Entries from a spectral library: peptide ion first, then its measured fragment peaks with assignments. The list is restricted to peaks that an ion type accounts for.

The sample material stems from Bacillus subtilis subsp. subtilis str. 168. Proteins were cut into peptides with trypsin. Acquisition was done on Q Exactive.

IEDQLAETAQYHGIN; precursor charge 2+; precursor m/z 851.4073
(110.07,14.95)(immonium H) (133.06,21.41)(y1) (215.14,55.32)(a2)
(243.13,100.00)(b2) (244.09,71.53)(internal-DQ) (355.12,21.94)(internal-EDQ-H2O)
(357.18,41.50)(internal-DQL) (358.16,36.45)(b3) (373.14,39.09)(internal-EDQ)
(440.22,59.57)(y4) (486.22,60.16)(b4) (603.29,40.48)(y5)
(903.43,44.31)(y8) (1032.48,30.83)(y9) (1103.51,97.12)(y10)
(1216.59,22.52)(y11)
How sure: 99%

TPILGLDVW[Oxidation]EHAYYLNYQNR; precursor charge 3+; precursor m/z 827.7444
(102.06,7.04)(immonium E) (110.07,59.08)(immonium H) (136.08,48.78)(immonium Y)
(171.11,87.99)(a2) (175.12,17.07)(y1) (181.10,3.26)(b2-H2O)
(183.15,96.83)(internal-PI-CO) (199.11,88.43)(b2) (199.18,18.52)(internal-IL-CO)
(201.12,3.56)(internal-LD-CO) (207.11,12.96)(internal-AY-CO) (209.10,5.50)(internal-HA)
(211.14,54.15)(internal-PI) (227.18,7.32)(internal-IL) (228.14,4.65)(internal-LN)
(229.12,4.37)(internal-LD) (235.11,6.13)(internal-AY) (284.20,8.85)(a3)
(286.14,32.64)(internal-GLD) (289.16,8.27)(y2) (294.18,29.22)(b3-H2O)
(312.19,100.00)(b3) (314.11,6.64)(internal-W[Oxidation]E-H2O) (324.23,16.05)(internal-PIL)
(332.12,9.67)(internal-W[Oxidation]E) (385.21,9.81)(internal-GLDV) (397.28,13.07)(a4)
(399.22,16.48)(internal-LGLD) (407.27,4.72)(b4-H2O) (417.22,9.41)(y3)
(425.27,23.38)(b4) (580.28,11.97)(y4) (609.36,4.74)(internal-PILGLD)
(694.33,24.02)(y5) (710.41,4.54)(b7) (807.41,32.52)(y6)
(886.42,4.85)(y13++) (943.93,4.09)(y14++) (970.47,71.34)(y7)
(1019.98,4.49)(y16-H2O++) (1020.47,5.69)(y16-NH3++) (1133.54,87.50)(y8)
(1142.07,7.01)(y18++) (1142.56,12.66)(y18++ M+1) (1204.58,91.85)(y9)
(1341.63,90.62)(y10) (1470.66,12.56)(y11) (1471.66,14.11)(y11 M+1)
(1654.74,26.10)(y12-H2O) (1672.74,12.51)(y12) (2056.94,72.75)(y16)
(2170.03,62.94)(y17)
How sure: 90%

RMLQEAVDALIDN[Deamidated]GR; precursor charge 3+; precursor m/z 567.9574
(102.06,11.00)(immonium E) (104.05,2.82)(immonium M) (157.13,5.44)(internal-AL-CO)
(158.09,4.59)(y1-NH3) (159.08,5.80)(internal-DA-CO) (171.11,2.22)(internal-AV)
(175.12,12.96)(y1) (185.13,3.45)(internal-AL) (187.07,7.86)(internal-DA)
(201.12,7.51)(internal-ID-CO) (215.10,14.01)(internal-VD) (229.12,2.39)(internal-ID)
(232.14,100.00)(y2) (286.14,5.73)(internal-AVD) (288.15,3.61)(b2)
(300.16,3.00)(internal-EAV) (329.16,3.78)(y3-H2O) (329.67,5.62)(b5++)
(330.14,4.57)(y3-NH3) (347.17,65.38)(y3) (365.19,2.01)(b6++)
(401.23,12.27)(b3) (414.72,4.05)(b7++) (445.17,1.96)(y4-NH3)
(462.20,55.37)(y4) (529.29,18.05)(b4) (575.28,57.76)(y5)
(658.33,49.39)(b5) (688.36,21.30)(y6) (701.38,6.18)(a6)
(729.37,50.68)(b6) (759.40,7.51)(y7) (800.45,4.75)(a7)
(828.44,5.81)(b7) (874.43,20.15)(y8) (943.47,50.68)(b8)
(973.49,2.51)(y9) (1014.50,32.40)(b9) (1127.59,10.19)(b10)
How sure: 99%